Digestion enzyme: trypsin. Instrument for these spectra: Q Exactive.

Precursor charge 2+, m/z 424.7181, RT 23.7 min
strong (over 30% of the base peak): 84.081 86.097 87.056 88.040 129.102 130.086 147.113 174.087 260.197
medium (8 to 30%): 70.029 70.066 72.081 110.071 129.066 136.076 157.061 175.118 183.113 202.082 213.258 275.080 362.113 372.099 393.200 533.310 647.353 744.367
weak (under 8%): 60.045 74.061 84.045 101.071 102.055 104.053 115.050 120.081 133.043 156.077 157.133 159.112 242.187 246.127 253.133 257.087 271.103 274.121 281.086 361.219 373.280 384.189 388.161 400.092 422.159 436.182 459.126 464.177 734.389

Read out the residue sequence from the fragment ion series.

Given a precursor m/z of 424.7181 and a charge of 2+, the neutral mass equals 847.422 Da.

With water plus a proton (19.018) as the starting point, the y ladder from the C-terminus reads:
y1 147.113: +128.095 = K
y2 260.197: +113.084 = L/I
y3 373.280: +113.083 = L/I
y4 533.310: +160.030 = C(+57.02)
y5 647.353: +114.043 = N
y6 734.389: +87.036 = S
Last y ion to MH+: 114.04 = N

Match = NSNC(cam)ILK, mass (calc.) = 847.422 Da. The steps do not tell L from I, so the letters chosen there are not shown by the ladders.

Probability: 0.99
Interpreted peaks:
ion	m/z
immonium S	60.045
immonium K-NH3	84.081
immonium L/I	86.097
a1	87.056
y1-H2O	129.102
y1-NH3	130.086
immonium C(cam)	133.043
y1	147.113
a2	174.087
b2	202.082
y2-H2O	242.187
internal C(cam)I-CO	246.127
y2	260.197
internal C(cam)I	274.121
internal NC(cam)	275.080
internal SNC(cam)	362.113
y3	373.280
internal NC(cam)I	388.161
b4-NH3	459.126
y4	533.310
y5	647.353
y6	734.389